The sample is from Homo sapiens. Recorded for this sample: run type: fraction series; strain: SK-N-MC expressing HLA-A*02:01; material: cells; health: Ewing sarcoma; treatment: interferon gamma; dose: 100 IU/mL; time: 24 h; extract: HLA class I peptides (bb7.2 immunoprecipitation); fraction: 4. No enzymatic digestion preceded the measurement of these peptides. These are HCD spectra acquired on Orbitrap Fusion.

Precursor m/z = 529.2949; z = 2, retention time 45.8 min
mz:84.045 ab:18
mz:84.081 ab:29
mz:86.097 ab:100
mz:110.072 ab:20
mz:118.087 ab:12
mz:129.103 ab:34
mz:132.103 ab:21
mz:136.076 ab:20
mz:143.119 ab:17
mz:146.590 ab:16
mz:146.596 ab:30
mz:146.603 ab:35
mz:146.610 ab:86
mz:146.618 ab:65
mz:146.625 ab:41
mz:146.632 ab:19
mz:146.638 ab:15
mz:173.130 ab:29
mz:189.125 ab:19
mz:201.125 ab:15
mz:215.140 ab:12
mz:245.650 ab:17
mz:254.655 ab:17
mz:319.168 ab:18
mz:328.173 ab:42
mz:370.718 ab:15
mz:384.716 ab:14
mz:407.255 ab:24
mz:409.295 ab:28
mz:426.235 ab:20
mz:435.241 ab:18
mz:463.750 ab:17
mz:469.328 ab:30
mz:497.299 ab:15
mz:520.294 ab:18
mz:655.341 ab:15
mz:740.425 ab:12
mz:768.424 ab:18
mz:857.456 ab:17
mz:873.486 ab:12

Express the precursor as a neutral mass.
In daltons, 1056.575, from (m/z − 1.00728) × 2.

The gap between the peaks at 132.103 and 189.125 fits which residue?
With a residue mass of 57.021, glycine (G) matches the gap of 57.022.

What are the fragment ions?
m/z 132.103: y1 +L
m/z 189.125: y2 +G
m/z 407.255: b3 +RLH
m/z 254.655: b4 2+ +T
m/z 655.341: b5 +M(+15.99)
m/z 328.173: b5 2+
m/z 768.424: b6 +L
m/z 384.716: b6 2+
m/z 435.241: b7 2+ +T
m/z 463.750: b8 2+ +G
m/z 245.650: b4-H2O 2+
m/z 319.168: b5-H2O 2+
m/z 426.235: b7-H2O 2+
m/z 740.425: a6
m/z 497.299: p-CH4SO 2+
m/z 520.294: p-H2O 2+
m/z 86.097: immonium L/I
m/z 110.072: immonium H

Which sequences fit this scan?
RLHTM(+15.99)LTGL
Posterior probability: 99%

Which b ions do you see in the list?
b3, b4, b5, b6, b7 and b8.

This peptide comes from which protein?
Retinoblastoma-like protein 2 (RBL2, Q08999), residues 428 to 436.

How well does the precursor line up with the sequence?
We calculate m/z 529.2948, so the error is +0.2 ppm.

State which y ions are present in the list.
y1 and y2.